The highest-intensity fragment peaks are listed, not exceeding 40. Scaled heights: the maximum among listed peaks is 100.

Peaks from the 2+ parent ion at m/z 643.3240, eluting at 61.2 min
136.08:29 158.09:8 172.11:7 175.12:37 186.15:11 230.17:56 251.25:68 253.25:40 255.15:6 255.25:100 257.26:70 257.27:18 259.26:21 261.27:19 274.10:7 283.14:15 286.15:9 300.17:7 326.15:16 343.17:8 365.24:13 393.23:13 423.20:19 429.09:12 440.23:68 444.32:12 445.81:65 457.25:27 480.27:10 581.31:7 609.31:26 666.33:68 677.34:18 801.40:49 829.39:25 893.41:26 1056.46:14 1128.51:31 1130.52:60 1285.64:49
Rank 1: [TMT6plex]-YSEGYPGQR [99%]
Molecular formula: C54[13C]4H85N14[15N]O18; Calculated monoisotopic mass: 1284.6302 Da; Matched intensity: 49%; Bonds covered: 6 of 8
Ions assigned:
666.33	b4+
440.23	y4-NH3+
230.17	cleaved tag
1285.64	precursor+
801.40	a5+
175.12	y1+
136.08	Y immonium
457.25	y4+
893.41	y8+
609.31	b3+
829.39	b5+
677.34	y6+
283.14	internal PGQ
365.24	a1+
393.23	b1+
480.27	b2+
286.15	y2-NH3+
343.17	y3-NH3+
158.09	y1-NH3+
581.31	a3+
274.10	internal SEG

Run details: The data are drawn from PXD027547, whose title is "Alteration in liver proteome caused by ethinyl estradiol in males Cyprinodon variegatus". Species of origin: Cyprinodon variegatus. The sample: run type: fraction series; material: liver; sex: male; TMT mix: 5 ethinyl estradiol 100 ng/L pools and 5 solvent control (DMSO) pools; time: 7 days exposure. enzyme=trypsin. Instrument of acquisition: LTQ Orbitrap Elite.